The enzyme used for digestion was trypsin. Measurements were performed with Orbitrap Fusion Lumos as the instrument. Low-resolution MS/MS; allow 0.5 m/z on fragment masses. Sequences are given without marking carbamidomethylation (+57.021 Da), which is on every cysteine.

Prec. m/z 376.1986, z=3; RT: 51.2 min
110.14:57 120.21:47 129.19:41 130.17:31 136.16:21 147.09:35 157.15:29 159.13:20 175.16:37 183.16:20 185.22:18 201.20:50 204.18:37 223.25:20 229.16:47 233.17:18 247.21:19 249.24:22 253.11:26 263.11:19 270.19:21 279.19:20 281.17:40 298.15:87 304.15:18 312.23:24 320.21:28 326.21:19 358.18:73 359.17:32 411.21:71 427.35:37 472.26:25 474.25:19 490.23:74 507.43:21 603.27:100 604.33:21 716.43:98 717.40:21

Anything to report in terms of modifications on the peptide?
No, none to report.

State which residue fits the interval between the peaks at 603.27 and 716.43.
Difference 113.16, in line with leucine or isoleucine (L/I) (residue mass 113.08).

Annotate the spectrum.
110.14 imm(H)
159.13 imm(W)
263.11 b4++
304.15 y2
411.21 b3
427.35 y6++
472.26 y3-H2O
490.23 y3
507.43 y7++
603.27 y4
604.33 y4 iso1
716.43 y5
717.40 y5 iso1

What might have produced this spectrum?
* LCHILWRE	99%

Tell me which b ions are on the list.
b3 and b4.

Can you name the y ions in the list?
y2, y3, y4, y5, y6 and y7.